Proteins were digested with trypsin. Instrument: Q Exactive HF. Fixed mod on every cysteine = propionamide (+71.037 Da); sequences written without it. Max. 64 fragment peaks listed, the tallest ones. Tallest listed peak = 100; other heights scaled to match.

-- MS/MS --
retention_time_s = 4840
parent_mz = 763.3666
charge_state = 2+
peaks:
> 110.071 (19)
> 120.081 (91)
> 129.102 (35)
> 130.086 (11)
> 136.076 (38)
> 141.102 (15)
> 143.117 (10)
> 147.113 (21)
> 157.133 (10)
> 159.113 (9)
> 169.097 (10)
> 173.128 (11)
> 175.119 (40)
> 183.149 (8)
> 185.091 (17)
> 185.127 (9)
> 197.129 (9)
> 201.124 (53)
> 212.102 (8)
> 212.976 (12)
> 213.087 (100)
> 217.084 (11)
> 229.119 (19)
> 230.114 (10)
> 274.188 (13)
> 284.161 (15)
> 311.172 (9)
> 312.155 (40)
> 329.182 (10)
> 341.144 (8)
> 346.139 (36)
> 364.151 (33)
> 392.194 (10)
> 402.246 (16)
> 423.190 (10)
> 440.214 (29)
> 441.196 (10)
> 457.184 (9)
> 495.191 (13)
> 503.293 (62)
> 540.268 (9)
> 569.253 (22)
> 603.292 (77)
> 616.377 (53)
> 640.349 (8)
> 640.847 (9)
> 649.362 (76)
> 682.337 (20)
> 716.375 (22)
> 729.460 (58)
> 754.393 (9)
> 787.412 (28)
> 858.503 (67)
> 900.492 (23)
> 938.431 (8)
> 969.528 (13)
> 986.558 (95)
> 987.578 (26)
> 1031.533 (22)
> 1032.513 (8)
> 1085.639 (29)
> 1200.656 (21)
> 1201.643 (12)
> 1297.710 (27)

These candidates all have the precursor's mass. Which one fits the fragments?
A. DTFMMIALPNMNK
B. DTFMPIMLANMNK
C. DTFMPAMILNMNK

A

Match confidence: firm, 99%
Annotation: y1 147.113 | y3 392.194 | y5 603.292 | y6 716.375 | y7 787.412 | y8 900.492 | y9 1031.533 | b2 217.084 | b3 364.151 | b4 495.191 | y1-H2O 129.102 | y1-NH3 130.086 | b3-H2O 346.139 | internal PNMN 457.184 | imm. F 120.081